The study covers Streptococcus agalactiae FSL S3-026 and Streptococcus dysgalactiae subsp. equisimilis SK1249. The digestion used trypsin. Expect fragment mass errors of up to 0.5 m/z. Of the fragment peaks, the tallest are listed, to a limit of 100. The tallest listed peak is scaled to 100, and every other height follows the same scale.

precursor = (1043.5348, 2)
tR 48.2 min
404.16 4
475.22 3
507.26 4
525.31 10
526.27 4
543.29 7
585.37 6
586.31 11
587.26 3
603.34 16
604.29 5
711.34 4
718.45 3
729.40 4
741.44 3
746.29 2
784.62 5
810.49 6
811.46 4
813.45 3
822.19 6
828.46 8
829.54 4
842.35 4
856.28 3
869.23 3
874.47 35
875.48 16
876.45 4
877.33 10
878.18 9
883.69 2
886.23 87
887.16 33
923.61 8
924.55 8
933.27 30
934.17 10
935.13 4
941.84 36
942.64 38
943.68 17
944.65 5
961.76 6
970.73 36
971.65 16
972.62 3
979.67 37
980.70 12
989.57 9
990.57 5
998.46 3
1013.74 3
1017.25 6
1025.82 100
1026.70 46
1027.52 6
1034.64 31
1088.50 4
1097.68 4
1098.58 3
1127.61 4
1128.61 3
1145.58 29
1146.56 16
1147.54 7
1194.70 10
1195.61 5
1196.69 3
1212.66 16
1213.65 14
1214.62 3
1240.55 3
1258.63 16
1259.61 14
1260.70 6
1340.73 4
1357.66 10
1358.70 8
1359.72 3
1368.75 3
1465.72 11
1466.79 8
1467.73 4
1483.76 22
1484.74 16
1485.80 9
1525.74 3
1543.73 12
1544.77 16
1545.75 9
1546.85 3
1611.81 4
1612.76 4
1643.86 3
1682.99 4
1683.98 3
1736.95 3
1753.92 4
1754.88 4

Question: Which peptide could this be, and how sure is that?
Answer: EADKVWVLGVDRDQAAEGK
How sure: 0.99

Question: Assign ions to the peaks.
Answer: y4 404.16, y5 475.22, b5-H2O 525.31, b5 543.29, y6-H2O 585.37, y6-NH3 586.31, y6-NH3 isotope 587.26, y6 603.34, y6 isotope 604.29, b6-H2O 711.34, y7 718.45, b6 729.40, b7-H2O 810.49, b7 828.46, b7 isotope 829.54, y8 874.47, y8 isotope 875.48, y16^2+ 886.23, b8-H2O 923.61, b8-NH3 924.55, b18^2+ 970.73, y9 989.57, y9 isotope 990.57, b9 998.46, prec-H2O^2+ 1034.64, y10 1088.50, b10 1097.68, b10 isotope 1098.58, y11-H2O 1127.61, y11 1145.58, y11 isotope 1146.56, b11-H2O 1194.70, b11 1212.66, b11 isotope 1213.65, y12-H2O 1240.55, y12 1258.63, y12 isotope 1259.61, y13 1357.66, y13 isotope 1358.70, b12 1368.75, b13-H2O 1465.72, b13 1483.76, b13 isotope 1484.74, y14-H2O 1525.74, y14 1543.73, b14 1611.81, b14 isotope 1612.76, b15 1682.99, b15 isotope 1683.98, b16-NH3 1736.95

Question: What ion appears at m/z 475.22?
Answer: For m/z 475.22, the assignment is y5: the last 5 residues (AAEGK), charge 1+.

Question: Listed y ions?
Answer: y4, y5, y6, y7, y8, y9, y10, y11, y12, y13, y14 and y16.

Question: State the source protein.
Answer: BMP family ABC transporter substrate-binding protein (tmpC_1, A0A075N4B9, Streptococcus agalactiae), residues 248 to 266 (shared; other genes: 1).